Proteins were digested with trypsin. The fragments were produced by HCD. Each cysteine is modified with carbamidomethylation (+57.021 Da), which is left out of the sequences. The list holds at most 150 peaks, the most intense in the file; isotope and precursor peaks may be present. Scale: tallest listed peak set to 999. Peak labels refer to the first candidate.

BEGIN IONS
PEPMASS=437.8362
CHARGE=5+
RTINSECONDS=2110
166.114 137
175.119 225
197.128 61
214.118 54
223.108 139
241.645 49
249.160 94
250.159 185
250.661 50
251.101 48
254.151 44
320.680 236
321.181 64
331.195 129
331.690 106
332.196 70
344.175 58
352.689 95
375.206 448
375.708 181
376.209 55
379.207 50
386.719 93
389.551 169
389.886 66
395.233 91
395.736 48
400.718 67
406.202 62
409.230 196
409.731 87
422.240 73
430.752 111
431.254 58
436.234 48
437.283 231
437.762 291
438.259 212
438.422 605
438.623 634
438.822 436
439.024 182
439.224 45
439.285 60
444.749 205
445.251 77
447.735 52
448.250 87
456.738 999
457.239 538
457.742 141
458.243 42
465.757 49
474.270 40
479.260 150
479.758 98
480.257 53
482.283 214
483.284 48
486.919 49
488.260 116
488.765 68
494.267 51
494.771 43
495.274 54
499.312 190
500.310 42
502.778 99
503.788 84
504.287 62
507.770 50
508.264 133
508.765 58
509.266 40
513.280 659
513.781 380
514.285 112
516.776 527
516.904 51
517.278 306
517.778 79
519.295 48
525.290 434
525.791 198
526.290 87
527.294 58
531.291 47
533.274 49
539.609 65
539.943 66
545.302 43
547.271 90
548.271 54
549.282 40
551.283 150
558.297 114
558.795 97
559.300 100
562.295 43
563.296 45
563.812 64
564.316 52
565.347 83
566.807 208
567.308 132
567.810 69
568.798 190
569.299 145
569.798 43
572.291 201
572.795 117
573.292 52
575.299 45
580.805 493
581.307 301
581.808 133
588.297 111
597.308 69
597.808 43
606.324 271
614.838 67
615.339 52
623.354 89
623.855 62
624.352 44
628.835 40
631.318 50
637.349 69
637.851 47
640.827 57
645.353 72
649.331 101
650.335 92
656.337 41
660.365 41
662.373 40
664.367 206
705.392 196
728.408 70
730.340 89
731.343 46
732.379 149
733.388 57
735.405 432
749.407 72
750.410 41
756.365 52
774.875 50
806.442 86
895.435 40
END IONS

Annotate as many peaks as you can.
175.119 (y1 +R); 166.114 (y2++ +R); 499.312 (y4 +PA); 250.159 (y4++); 662.373 (y5 +Y); 331.690 (y5++); 749.407 (y6 +S); 375.206 (y6++); 456.738 (y7++ +Y); 513.280 (y8++ +L); 649.331 (y11++ +SGQ); 352.689 (b6++); 409.230 (b7++ +L); 444.749 (b8++ +A); 488.260 (b9++ +S); 516.776 (b10++ +G); 580.805 (b11++ +Q); 637.349 (b12++ +L); 482.283 (y4-NH3); 241.645 (y4-NH3++); 645.353 (y5-NH3); 732.379 (y6-NH3); 895.435 (y7-NH3); 447.735 (y7-H2O++); 568.798 (y9-NH3++); 597.308 (y10-NH3++); 640.827 (y11-NH3++); 533.274 (b4-NH3); 344.175 (b6-NH3++); 400.718 (b7-NH3++); 436.234 (b8-NH3++); 479.260 (b9-H2O++); 507.770 (b10-H2O++); 508.264 (b10-NH3++); 572.291 (b11-NH3++); 628.835 (b12-NH3++); 223.108 (int YS-CO); 251.101 (int YS); 250.661 (y4++ isotope); 375.708 (y6++ isotope); 376.209 (y6++ 2nd isotope); 409.731 (b7++ isotope); 445.251 (b8++ isotope); 457.239 (y7++ isotope); 457.742 (y7++ 2nd isotope); 458.243 (y7++ 3rd isotope); 479.758 (b9-H2O++ isotope); 480.257 (b9-H2O++ 2nd isotope); 483.284 (y4-NH3 isotope); 488.765 (b9++ isotope); 508.765 (b10-NH3++ isotope); 509.266 (b10-NH3++ 2nd isotope); 513.781 (y8++ isotope); 514.285 (y8++ 2nd isotope); 517.278 (b10++ isotope); 517.778 (b10++ 2nd isotope); 569.299 (y9-NH3++ isotope); 569.798 (y9-NH3++ 2nd isotope); 572.795 (b11-NH3++ isotope); 573.292 (b11-NH3++ 2nd isotope); 581.307 (b11++ isotope); 581.808 (b11++ 2nd isotope); 597.808 (y10-NH3++ isotope); 637.851 (b12++ isotope); 733.388 (y6-NH3 isotope); 750.410 (y6 isotope)

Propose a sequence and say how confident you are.
  (carb)-RHRGPGLASGQLYSYPARR - 99%

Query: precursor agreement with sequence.
The theoretical m/z is 437.8355, which gives an error of +1.5 ppm.